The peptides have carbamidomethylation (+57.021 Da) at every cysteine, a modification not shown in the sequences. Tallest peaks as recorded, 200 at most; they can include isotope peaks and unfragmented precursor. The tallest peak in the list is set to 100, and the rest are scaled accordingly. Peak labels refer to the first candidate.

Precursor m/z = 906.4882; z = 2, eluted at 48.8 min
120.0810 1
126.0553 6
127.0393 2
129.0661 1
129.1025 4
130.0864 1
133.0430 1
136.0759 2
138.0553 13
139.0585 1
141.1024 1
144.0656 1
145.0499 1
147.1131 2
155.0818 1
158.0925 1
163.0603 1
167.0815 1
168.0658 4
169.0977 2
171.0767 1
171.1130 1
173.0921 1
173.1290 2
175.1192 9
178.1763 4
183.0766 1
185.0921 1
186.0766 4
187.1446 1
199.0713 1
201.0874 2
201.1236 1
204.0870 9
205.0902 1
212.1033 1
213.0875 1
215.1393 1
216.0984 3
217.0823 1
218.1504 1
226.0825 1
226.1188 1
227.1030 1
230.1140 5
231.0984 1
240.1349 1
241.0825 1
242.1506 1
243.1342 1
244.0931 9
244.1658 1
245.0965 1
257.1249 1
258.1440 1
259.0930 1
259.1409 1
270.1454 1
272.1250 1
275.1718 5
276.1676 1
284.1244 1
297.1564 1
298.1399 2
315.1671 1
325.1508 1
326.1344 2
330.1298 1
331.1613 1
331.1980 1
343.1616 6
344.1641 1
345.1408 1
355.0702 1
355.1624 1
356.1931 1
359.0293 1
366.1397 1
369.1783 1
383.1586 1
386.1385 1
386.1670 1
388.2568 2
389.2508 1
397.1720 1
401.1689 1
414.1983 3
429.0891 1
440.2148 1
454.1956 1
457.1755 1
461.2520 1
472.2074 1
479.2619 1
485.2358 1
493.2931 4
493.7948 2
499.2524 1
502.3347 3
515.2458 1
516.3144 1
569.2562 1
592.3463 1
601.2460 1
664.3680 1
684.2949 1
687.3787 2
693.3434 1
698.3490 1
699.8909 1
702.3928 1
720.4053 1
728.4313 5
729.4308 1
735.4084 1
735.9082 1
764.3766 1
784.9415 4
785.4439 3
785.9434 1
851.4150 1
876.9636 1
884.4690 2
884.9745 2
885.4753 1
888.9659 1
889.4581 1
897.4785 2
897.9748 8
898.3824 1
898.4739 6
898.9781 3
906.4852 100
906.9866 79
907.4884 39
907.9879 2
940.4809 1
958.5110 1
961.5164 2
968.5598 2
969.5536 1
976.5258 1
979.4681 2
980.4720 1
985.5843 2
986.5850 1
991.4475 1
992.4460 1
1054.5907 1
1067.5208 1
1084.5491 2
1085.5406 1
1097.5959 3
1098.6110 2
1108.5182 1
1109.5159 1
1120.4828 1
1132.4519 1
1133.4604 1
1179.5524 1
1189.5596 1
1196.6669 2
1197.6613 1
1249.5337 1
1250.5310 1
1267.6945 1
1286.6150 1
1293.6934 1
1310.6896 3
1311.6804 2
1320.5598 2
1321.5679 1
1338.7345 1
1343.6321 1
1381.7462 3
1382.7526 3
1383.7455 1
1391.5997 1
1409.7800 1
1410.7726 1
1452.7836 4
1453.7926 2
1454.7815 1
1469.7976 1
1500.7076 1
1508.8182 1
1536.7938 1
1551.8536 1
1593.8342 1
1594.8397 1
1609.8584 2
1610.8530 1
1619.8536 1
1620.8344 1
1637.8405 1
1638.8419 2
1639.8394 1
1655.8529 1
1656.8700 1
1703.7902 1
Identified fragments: y1 +R = 175.12, y2 +T = 276.17, y3 +I = 389.25, y4 +L = 502.33, y6 +PE = 728.43, y8 +TR = 985.58, y8(2+) = 493.29, y11(2+) +NVE = 664.37, y12(2+) +A = 699.89, y13 +A = 1469.80, y13(2+) = 735.41, y14(2+) +V = 784.94, b2 +NE = 244.09, b3 +V = 343.16, b4 +A = 414.20, b5 +A = 485.24, b7 +NV = 698.35, b10 +ETR = 1084.55, b14 = 1536.79, b15 +T = 1637.84, y1-17 = 158.09, y2-17 = 259.14, y8-17 = 968.56, y9-17 = 1097.60, y10-17 = 1196.67, y12-17 = 1381.75, y13-17 = 1452.78, y14-17 = 1551.85, b2-18 = 226.08, b3-18 = 325.15, b3-17 = 326.13, b4-17 = 397.17, b10-17 = 1067.52, b15-18 = 1619.85, b15-17 = 1620.83, a2 = 216.10, a3 = 315.17, a14 = 1508.82, a15 = 1609.86, precursor-18(2+) = 897.48, precursor-17(2+) = 897.97, precursor(2+) = 906.49, internal VAA = 242.15, internal AAN = 257.12, internal VAAN = 356.19, b2 13C = 245.10, b3 13C = 344.16, y8(2+) 13C = 493.79, y6 13C = 729.43, y13(2+) 13C = 735.91, y14(2+) 13C = 785.44, y14(2+) 13C2 = 785.94, precursor-17(2+) 13C = 898.47, precursor-17(2+) 13C2 = 898.98, precursor(2+) 13C = 906.99, precursor(2+) 13C2 = 907.49, precursor(2+) 13C3 = 907.99, y8 13C = 986.59, y10-17 13C = 1197.66, y12-17 13C = 1382.75, y12-17 13C2 = 1383.75, y13-17 13C = 1453.79, a15 13C = 1610.85, b15 13C = 1638.84, b15 13C2 = 1639.84
Rank 1: NEVAANVETRPELITR
Conf.: 0.99
Elemental formula: C76H130N24O27
Monoisotopic mass: 1810.9537 Da
Precursor error: +4.5 ppm
Bond coverage: 11 of 15
Observed mass: 1810.962 Da
Specificity: one end was not made by the enzyme

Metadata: Protease used: trypsin. MS instrument: Orbitrap Fusion Lumos | fragmentation: HCD.